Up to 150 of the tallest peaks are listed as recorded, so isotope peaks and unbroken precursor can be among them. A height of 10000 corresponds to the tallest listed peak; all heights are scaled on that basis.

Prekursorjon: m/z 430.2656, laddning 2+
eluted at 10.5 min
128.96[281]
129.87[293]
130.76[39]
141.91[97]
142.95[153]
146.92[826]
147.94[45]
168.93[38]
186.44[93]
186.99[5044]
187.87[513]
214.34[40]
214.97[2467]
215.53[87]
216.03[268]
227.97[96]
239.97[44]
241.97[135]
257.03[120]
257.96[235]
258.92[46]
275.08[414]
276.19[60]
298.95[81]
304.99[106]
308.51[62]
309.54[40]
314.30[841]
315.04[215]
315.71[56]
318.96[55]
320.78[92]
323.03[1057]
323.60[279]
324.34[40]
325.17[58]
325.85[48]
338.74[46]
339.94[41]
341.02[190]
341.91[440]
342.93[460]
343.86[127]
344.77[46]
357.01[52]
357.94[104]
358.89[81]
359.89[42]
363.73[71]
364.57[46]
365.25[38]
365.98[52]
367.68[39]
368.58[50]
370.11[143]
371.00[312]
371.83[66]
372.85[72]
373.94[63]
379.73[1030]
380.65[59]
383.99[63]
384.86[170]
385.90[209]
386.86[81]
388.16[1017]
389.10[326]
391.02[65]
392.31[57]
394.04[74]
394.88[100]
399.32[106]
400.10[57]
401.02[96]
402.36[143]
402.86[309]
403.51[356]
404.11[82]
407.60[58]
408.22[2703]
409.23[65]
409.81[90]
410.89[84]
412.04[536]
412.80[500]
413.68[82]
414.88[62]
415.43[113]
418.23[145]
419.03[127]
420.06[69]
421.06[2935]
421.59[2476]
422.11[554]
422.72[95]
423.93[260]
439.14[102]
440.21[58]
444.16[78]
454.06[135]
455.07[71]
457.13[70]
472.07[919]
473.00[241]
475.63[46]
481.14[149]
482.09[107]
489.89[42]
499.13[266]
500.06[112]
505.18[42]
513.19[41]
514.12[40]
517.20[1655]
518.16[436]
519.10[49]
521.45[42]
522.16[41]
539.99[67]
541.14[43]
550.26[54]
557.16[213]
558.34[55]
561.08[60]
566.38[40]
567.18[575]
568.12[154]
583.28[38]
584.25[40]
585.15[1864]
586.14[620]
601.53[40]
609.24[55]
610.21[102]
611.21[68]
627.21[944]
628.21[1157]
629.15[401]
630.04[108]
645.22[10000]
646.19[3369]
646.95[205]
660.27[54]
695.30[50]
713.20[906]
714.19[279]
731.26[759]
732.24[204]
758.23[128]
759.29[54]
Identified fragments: -
Candidate peptides: none found

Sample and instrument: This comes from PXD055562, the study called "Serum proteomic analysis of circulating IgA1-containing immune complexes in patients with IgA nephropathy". Organism of origin: Homo sapiens. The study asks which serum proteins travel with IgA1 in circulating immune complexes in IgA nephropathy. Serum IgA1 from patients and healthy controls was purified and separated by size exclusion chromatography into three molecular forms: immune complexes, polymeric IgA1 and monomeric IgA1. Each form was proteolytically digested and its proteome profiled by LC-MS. Protein digestion was performed with trypsin. What were the spectra measured on? LTQ Orbitrap Velos. MS2 resolution: low (0.5 m/z tolerance).